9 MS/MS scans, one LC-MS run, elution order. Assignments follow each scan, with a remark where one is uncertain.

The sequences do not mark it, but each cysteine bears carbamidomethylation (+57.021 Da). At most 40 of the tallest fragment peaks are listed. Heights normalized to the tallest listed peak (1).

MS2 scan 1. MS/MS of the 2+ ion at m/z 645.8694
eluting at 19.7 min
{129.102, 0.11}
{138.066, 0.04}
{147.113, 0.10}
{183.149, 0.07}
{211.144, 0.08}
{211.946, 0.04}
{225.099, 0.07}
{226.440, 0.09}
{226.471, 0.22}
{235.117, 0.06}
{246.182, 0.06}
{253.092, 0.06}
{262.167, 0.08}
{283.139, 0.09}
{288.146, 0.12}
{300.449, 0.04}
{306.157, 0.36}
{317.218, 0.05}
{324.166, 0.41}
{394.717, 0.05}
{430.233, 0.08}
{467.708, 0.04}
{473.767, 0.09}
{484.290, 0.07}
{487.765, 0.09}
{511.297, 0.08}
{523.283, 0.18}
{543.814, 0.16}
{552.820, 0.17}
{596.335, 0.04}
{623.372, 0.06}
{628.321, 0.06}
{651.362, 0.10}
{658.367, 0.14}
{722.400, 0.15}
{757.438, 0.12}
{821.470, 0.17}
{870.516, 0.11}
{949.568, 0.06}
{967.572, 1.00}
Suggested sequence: VSHPIVFGHAVK (0.99)
Elemental formula: C61H95N17O14; Backbone bonds with an ion: 10 of 11; Measured neutral mass: 1289.724 Da; Residues the ladder does not order: G8-H9
Interpreted peaks:
ion	m/z
y1+	147.113
y2+	246.182
y3+	317.218
y5+	511.297
y6+	658.367
y7+	757.438
y8+	870.516
y9+	967.572
y9++	484.290
y10++	552.820
y11++	596.335
b3+	324.166
b9++	487.765
b10++	523.283
y1-H2O+	129.102
b3-H2O+	306.157
int(PI-CO)	183.149
int(PI)	211.144
int(SH)	225.099
int(HP)	235.117
int(PIVFGH)	651.362

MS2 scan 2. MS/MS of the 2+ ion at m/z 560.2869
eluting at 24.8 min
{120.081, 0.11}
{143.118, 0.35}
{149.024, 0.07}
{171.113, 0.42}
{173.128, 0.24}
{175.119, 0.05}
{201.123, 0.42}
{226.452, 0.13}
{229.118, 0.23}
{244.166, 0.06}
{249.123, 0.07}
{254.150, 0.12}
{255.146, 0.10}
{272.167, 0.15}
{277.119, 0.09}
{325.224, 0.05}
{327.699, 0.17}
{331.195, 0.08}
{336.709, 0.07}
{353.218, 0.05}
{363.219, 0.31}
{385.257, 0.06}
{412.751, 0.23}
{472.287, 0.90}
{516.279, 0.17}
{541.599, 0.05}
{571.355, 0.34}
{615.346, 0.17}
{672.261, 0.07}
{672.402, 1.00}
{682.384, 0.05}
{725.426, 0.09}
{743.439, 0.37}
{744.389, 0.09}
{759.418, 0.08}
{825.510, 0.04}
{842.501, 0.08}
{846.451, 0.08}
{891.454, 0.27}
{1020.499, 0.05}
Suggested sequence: VEFEVGQSPK (0.99)
Elemental formula: C50H78N12O17; Backbone bonds with an ion: 7 of 9; Measured neutral mass: 1118.559 Da; Residues the ladder does not order: G6-Q7, P9-K10
Interpreted peaks:
ion	m/z
y2+	244.166
y3+	331.195
y5+	516.279
y6+	615.346
y7+	744.389
y8+	891.454
y9+	1020.499
b2+	229.118
a2+	201.123
immonium F	120.081

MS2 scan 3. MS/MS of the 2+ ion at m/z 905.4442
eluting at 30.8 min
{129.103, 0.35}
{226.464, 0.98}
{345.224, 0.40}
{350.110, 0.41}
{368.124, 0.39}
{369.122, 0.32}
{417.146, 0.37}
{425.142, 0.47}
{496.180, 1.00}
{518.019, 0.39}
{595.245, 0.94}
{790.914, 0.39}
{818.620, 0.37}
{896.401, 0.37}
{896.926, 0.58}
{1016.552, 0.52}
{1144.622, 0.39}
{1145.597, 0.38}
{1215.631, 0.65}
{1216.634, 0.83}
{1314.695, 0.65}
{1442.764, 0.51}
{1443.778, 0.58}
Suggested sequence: DDHGAVAQESLIGGDVAR (0.90)
Elemental formula: C74H120N24O29; Backbone bonds with an ion: 6 of 17; Measured neutral mass: 1808.874 Da; Residues the ladder does not order: D1-H3, A7-Q8, E9-D15, V16-R18
Interpreted peaks:
ion	m/z
y3+	345.224
y10+	1016.552
y12+	1215.631
y13+	1314.695
y15+	1442.764
b3+	368.124
b4+	425.142
b5+	496.180
b6+	595.245
b3-H2O+	350.110
precursor-NH3++	896.926
y12+ M+1	1216.634
y15+ M+1	1443.778

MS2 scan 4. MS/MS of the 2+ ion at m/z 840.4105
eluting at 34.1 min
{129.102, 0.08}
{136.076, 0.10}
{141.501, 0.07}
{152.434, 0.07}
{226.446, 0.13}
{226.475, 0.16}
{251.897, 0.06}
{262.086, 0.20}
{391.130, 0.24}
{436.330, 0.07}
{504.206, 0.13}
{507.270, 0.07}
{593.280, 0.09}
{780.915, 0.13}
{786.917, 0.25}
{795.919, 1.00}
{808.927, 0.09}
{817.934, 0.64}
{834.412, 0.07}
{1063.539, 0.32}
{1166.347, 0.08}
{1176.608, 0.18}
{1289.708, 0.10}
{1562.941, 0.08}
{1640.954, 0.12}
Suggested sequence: M[Oxidation]NELLTQQLTDETK (0.90)
Elemental formula: C69H118N18O28S; Backbone bonds with an ion: 6 of 13; Measured neutral mass: 1678.806 Da; Residues the ladder does not order: M1-N2, T6-Q7, Q8-L9, T10-K14
Interpreted peaks:
ion	m/z
y5+	593.280
y7+	834.412
y9+	1063.539
y10+	1176.608
y11+	1289.708
b2+	262.086
b3+	391.130
b4+	504.206
y1-H2O+	129.102

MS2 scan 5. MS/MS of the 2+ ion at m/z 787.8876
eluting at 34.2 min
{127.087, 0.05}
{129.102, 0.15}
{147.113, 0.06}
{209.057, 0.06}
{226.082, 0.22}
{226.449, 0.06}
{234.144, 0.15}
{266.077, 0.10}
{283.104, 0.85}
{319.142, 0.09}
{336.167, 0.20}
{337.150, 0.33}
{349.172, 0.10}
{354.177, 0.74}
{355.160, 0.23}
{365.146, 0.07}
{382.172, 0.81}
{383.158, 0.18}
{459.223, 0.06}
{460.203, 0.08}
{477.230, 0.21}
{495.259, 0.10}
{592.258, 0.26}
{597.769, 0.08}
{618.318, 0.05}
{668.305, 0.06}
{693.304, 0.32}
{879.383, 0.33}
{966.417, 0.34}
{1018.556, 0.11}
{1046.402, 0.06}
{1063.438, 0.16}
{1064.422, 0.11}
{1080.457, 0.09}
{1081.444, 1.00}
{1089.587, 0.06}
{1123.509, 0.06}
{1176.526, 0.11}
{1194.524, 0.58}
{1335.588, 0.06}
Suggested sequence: GPTDDASTLVLDSGAR (0.60)
Measured neutral mass: 1573.761 Da
Interpreted peaks:
ion	m/z
y6+	618.318
y10+	1018.556
y11+	1089.587
a2+	127.087

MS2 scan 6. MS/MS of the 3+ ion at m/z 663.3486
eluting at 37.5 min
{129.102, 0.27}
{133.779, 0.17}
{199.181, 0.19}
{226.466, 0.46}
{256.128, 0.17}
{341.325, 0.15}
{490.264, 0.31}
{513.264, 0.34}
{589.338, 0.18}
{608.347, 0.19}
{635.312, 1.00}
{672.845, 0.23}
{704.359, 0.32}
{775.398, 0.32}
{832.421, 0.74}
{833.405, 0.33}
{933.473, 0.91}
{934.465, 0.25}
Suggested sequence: GTTATVLPASGVTGADVESVR (0.90)
Elemental formula: C83H142N24O32; Backbone bonds with an ion: 7 of 20; Measured neutral mass: 1987.024 Da; Residues the ladder does not order: G1-L7, P8-V12, E18-R21
Interpreted peaks:
ion	m/z
y4+	490.264
y5+	589.338
y6+	704.359
y7+	775.398
y8+	832.421
y9+	933.473
y14++	672.845
b6-H2O+	513.264

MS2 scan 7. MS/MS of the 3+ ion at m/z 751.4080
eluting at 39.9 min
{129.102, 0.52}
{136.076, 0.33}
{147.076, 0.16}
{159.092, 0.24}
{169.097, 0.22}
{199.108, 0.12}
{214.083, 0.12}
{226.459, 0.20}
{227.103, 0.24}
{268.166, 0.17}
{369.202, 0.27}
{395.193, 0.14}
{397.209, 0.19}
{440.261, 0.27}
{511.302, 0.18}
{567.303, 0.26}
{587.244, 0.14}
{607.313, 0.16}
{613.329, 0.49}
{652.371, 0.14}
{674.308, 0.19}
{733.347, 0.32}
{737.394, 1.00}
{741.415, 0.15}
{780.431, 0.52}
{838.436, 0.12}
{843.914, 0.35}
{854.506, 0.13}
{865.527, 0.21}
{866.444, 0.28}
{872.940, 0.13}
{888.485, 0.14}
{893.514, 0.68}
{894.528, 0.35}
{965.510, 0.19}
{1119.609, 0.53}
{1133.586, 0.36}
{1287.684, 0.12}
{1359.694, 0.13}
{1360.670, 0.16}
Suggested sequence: RPIADVQLPEPAVEPEAPPAR (0.90)
Elemental formula: C100H162N28O31; Backbone bonds with an ion: 9 of 20; Measured neutral mass: 2251.202 Da; Residues the ladder does not order: R1-V6, P9-E10, P11-A12, P15-E16, P18-R21
Interpreted peaks:
ion	m/z
y4+	440.261
y5+	511.302
y7+	737.394
y7++	369.202
y8+	866.444
y9+	965.510
y11+	1133.586
y11++	567.303
y13+	1359.694
b6+	652.371
b7+	780.431
b8+	893.514
b10+	1119.609
b12+	1287.684
a8+	865.527
int(PA)	169.097
int(PE-CO)	199.108
int(PE)	227.103
int(PAV)	268.166
int(PEPA)	395.193
int(PIAD)	397.209

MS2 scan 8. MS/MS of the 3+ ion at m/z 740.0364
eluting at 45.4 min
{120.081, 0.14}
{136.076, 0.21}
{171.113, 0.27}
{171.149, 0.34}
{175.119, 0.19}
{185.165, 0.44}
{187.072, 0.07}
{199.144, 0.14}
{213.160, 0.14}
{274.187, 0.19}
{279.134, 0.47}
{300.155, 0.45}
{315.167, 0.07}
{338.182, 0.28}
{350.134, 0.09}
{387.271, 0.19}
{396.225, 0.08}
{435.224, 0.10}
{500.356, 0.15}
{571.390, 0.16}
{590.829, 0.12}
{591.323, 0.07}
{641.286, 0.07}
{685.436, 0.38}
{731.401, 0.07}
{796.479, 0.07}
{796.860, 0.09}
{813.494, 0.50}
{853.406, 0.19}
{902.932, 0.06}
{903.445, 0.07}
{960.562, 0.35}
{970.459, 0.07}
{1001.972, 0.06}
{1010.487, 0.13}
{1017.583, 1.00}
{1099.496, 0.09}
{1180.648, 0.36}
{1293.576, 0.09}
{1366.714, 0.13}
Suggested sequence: VVNTVLADLGHETLDTSDYR (0.99)
Elemental formula: C95H152N26O35; Backbone bonds with an ion: 10 of 19; Measured neutral mass: 2217.087 Da; Residues the ladder does not order: N3-T4, A7-L9, G10-H11, T13-D15, T16-D18
Interpreted peaks:
ion	m/z
y1+	175.119
y2+	338.182
y5+	641.286
y8+	970.459
y9+	1099.496
y11+	1293.576
y14++	796.860
y15++	853.406
y16++	902.932
y18++	1010.487
b2+	199.144
y18-NH3++	1001.972
b4-H2O+	396.225
a2+	171.149
int(VNT)	315.167
immonium Y	136.076
Probably mixed in: LGEYGFQNAILVR/2 at m/z 740.40, with b2+ 171.113, y2+ 274.187, b3+ 300.155, y3+ 387.271, y4+ 500.356, y5+ 571.390, y6+ 685.436, y7+ 813.494, y8+ 960.562, y9+ 1017.583, y10+ 1180.648, y12+ 1366.714

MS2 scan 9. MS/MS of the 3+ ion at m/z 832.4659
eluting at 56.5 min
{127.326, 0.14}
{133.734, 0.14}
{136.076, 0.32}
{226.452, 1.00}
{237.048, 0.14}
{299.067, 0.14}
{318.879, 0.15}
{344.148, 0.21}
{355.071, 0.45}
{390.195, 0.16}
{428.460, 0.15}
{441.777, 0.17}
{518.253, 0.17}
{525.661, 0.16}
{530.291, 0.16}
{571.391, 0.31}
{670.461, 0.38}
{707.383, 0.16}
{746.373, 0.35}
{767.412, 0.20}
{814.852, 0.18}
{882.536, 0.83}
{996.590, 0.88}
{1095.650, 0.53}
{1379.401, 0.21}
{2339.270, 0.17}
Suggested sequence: AFLDDLAIVTGGQVVNPDVGLLLR (0.90)
Elemental formula: C113H187N29O34; Backbone bonds with an ion: 6 of 23; Measured neutral mass: 2494.376 Da; Residues the ladder does not order: A1-A7, I8-V14, P17-D18, G20-R24
Interpreted peaks:
ion	m/z
y5+	571.391
y6+	670.461
y8+	882.536
y8++	441.777
y9+	996.590
y10+	1095.650
b7+	746.373

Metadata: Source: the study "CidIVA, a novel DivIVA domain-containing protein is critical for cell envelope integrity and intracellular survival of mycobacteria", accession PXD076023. Sample details: organism: Mycobacterium smegmatis; material: cell lysate immunoprecipitate; treatment: anti-FLAG pull-down; time: 12 h growth. Protein cleavage by trypsin. Fragmentation was carried out by HCD, with orbitrap as the instrument.